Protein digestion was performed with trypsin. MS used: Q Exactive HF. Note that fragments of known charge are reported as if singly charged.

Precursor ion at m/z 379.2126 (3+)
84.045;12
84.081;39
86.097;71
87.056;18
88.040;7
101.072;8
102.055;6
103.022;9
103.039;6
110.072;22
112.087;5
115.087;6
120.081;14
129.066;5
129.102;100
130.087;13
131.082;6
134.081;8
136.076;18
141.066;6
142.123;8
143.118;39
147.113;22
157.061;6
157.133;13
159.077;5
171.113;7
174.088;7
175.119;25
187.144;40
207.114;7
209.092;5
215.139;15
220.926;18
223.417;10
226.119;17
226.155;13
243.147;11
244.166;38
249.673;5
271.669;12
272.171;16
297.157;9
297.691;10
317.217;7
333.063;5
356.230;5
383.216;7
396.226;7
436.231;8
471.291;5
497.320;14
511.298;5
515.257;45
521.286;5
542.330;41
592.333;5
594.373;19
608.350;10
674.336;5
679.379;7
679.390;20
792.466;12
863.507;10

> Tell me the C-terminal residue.
K (lysine).

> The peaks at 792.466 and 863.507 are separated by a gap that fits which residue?
A gap of 71.041 fits alanine (A), residue mass 71.037.

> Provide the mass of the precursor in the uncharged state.
The neutral mass is 1134.616 Da, from (m/z − 1.00728) × 3.

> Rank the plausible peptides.
NSAALHQAVPK
P(correct): 98%
Not ruled out: none

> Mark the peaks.
84.05 = immonium Q-NH3, 84.08 = immonium K-NH3, 86.10 = immonium L/I, 87.06 = a1, 101.07 = immonium Q, 110.07 = immonium H, 129.10 = y1-H2O, 130.09 = y1-NH3, 147.11 = y1, 174.09 = a2, 226.16 = y2-H2O, 244.17 = y2, 271.67 = y5(2+), 396.23 = internal QAVP, 436.23 = internal HQAV, 511.30 = y10(2+), 542.33 = y5, 679.39 = y6, 792.47 = y7, 863.51 = y8

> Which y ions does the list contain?
y1, y2, y5, y6, y7, y8 and y10.

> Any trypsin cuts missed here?
Zero.